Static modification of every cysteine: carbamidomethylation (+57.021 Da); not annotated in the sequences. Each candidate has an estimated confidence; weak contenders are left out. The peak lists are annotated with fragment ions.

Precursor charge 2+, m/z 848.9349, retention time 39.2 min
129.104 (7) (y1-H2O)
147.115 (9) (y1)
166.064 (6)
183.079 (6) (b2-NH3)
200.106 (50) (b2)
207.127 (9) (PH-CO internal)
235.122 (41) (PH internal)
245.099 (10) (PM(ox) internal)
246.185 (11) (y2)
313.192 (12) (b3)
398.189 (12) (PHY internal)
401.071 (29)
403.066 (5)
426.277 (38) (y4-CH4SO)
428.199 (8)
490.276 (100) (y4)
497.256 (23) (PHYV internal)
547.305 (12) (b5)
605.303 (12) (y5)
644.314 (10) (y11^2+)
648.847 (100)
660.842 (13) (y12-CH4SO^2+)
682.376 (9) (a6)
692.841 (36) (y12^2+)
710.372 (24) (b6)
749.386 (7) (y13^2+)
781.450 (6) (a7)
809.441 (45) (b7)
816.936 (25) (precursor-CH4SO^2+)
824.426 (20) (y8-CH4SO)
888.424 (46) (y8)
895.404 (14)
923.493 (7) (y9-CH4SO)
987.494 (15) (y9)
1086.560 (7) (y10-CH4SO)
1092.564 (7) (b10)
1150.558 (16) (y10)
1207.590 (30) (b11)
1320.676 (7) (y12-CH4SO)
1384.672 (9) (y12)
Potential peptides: {"AQLPHYVPADDPM(ox)VK": "secure, 99%"}
Chemical formula: C76H117N19O23S; Theoretical neutral mass: 1695.8290 Da; Mass error: +15.4 ppm; Explained intensity: 81%; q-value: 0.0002; Observed mass: 1695.855 Da; Order not fixed by the main ion series: A1-Q2, P8-D10, P12-M13

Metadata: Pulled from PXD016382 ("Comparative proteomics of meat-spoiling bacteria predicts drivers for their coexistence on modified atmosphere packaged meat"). Sample conditions: material: bacterial cells; medium: meat simulation medium; time: exponential growth phase. Protein cleavage by trypsin. The fragmentation method was HCD, and the measurements were made on Q Exactive HF-X.